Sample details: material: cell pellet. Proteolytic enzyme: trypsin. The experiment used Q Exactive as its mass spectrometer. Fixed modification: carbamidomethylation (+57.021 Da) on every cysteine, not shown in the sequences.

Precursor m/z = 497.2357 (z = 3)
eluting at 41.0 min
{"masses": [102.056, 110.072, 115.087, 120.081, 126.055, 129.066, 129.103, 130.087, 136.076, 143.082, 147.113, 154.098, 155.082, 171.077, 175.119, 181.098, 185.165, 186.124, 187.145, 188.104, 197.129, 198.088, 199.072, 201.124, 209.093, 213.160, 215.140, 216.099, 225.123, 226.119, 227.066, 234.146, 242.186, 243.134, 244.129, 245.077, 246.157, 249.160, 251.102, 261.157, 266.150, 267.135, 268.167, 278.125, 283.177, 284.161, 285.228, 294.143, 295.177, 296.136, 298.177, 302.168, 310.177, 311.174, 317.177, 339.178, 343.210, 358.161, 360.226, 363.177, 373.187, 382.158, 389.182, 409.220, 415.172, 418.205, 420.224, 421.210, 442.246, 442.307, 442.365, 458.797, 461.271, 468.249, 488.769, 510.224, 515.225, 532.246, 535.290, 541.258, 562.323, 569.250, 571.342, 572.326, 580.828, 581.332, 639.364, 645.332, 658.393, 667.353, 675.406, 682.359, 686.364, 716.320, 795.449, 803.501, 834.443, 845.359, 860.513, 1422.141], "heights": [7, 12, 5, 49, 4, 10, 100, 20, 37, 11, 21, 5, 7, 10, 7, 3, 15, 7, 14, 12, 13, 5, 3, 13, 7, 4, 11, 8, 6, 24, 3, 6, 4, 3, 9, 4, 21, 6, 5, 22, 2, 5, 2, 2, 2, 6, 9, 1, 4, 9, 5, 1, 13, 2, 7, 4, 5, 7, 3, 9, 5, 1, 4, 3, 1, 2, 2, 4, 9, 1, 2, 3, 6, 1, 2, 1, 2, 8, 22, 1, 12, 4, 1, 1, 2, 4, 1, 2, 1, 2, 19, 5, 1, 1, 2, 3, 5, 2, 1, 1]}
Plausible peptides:
- SAHLCFELNGDAR 99%
Formula: C62H96N20O21S
Calculated mass: 1488.6780 Da
Intensity explained: 17%
Backbone bonds with an ion: 10 of 12
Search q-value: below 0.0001
Measured neutral mass: 1488.685 Da
Stretches of unproven order: S1-H3
Peak assignments:
120.081  Imm-F
246.157  y2
110.072  Imm-H
296.136  b3
532.246  y5
102.056  Imm-E
175.119  y1
569.250  b5
409.220  b4
181.098  y3++
515.225  y5-NH3
418.205  y4
645.332  y6
845.359  b7
278.125  b3-H2O
716.320  b6
541.258  a5